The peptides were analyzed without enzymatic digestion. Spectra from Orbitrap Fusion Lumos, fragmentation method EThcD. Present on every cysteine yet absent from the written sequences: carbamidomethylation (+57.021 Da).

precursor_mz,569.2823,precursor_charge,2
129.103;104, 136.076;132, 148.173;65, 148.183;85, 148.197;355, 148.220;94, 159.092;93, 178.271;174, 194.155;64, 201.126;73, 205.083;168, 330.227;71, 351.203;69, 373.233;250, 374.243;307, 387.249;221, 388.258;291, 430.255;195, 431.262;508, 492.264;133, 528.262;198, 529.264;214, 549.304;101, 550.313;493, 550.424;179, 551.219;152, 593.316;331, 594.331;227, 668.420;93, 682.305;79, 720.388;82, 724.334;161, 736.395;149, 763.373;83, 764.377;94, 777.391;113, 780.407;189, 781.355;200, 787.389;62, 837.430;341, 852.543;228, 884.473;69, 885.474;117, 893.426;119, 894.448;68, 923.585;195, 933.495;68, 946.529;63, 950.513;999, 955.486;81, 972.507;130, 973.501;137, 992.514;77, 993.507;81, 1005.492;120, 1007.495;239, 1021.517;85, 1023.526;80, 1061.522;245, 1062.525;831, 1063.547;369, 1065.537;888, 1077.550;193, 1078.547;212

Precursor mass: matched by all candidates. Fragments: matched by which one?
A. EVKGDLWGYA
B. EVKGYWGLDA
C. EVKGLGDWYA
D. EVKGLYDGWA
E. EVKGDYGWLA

It's B: EVKGYWGLDA. Ion matches (b, y, c and z): 8 for A, 14 for B, 7 for C, 7 for D and 8 for E.

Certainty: almost certain, 99%
Assigned peaks: 136.076 [imm Y] | 159.092 [imm W] | 201.126 [a2] | 205.083 [y2] | 373.233 [c3-H] | 374.243 [c3] | 430.255 [c4-H] | 431.262 [c4] | 593.316 [c5-H] | 594.331 [c5] | 724.334 [y6] | 763.373 [b6] | 780.407 [c6] | 781.355 [y7] | 837.430 [c7] | 893.426 [z8] | 933.495 [b8] | 950.513 [c8] | 992.514 [z9] | 993.507 [z9+H] | 1065.537 [c9]